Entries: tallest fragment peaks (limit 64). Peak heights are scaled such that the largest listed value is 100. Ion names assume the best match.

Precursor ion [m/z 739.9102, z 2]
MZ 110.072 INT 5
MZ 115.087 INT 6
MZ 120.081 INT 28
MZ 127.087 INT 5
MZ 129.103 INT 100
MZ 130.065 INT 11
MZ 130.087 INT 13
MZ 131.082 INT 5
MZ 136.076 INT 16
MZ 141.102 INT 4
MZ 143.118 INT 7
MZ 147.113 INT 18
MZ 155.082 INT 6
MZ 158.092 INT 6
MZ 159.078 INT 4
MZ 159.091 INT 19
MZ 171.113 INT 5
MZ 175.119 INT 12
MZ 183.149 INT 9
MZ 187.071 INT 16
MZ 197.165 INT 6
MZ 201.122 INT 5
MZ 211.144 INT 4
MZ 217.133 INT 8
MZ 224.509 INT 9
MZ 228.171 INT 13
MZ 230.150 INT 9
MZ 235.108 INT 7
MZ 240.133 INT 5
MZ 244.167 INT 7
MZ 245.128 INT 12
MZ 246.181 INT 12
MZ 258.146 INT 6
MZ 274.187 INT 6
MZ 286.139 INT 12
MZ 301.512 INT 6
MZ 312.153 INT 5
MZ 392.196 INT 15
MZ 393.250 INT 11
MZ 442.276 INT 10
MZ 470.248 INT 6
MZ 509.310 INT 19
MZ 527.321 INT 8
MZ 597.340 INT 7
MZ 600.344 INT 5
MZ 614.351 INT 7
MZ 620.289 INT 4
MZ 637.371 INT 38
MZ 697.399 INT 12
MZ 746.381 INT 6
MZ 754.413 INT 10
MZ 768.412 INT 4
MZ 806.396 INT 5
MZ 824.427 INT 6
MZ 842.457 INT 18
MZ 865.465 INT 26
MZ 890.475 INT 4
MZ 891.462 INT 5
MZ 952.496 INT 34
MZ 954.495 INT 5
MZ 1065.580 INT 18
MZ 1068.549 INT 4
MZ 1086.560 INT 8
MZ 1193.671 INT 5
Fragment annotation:
imm(F)	120.081
y1-H2O	129.103
y1-NH3	130.087
y1	147.113
a2	159.078
b2	187.071
internal LS	201.122
internal PF-CO	217.133
y2-H2O	228.171
internal PF	245.128
y2	246.181
a3	258.146
b3	286.139
internal PFF	392.196
y3	393.250
b9++	470.248
b5-H2O	509.310
b5	527.321
y10++	597.340
b6	614.351
internal PMPFF	620.289
y5	637.371
y6	768.412
b8-H2O	824.427
y7	865.465
y8	952.496
y9	1065.580
b10-H2O	1068.549
b10	1086.560
y10	1193.671
Peptide: EGVKLSPMPFFVK
Est. probability: 99%
Competing matches: none found
Modifications: none | Calculated mass: 1477.8003 Da | Precursor mass error: +3.7 ppm | Share of listed intensity explained: 65% | Cleavages seen: 11 of 12 | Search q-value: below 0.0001 | Neutral mass: 1477.806 Da | Stretches of unproven order: E1-G2

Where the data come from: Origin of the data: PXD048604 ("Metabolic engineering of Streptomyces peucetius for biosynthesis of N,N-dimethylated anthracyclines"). This sample is of Streptomyces peucetius subsp. caesius origin. enzyme=trypsin. Instrument: Q Exactive HF; fragmentation: HCD.